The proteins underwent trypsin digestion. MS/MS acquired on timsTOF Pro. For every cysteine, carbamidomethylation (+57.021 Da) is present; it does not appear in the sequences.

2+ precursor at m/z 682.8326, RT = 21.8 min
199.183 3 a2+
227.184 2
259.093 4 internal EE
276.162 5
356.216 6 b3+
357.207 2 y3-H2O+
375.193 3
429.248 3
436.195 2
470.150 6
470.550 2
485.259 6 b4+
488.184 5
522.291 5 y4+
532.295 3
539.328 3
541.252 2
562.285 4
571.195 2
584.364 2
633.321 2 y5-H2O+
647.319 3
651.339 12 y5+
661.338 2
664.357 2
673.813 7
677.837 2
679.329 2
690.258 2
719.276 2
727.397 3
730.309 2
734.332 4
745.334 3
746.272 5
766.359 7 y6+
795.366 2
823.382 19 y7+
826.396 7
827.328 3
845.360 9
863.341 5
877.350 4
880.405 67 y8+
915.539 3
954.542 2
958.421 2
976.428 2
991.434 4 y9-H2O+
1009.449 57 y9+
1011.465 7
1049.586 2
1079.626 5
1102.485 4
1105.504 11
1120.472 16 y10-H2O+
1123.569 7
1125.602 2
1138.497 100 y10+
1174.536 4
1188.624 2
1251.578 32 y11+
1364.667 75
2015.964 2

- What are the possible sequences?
  ILEEGGDEFVEK [99%]

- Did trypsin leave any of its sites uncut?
  No, none.

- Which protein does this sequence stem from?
  Crooked neck protein 1 (AM587_10009570, W2M6S9), residues 103 to 114.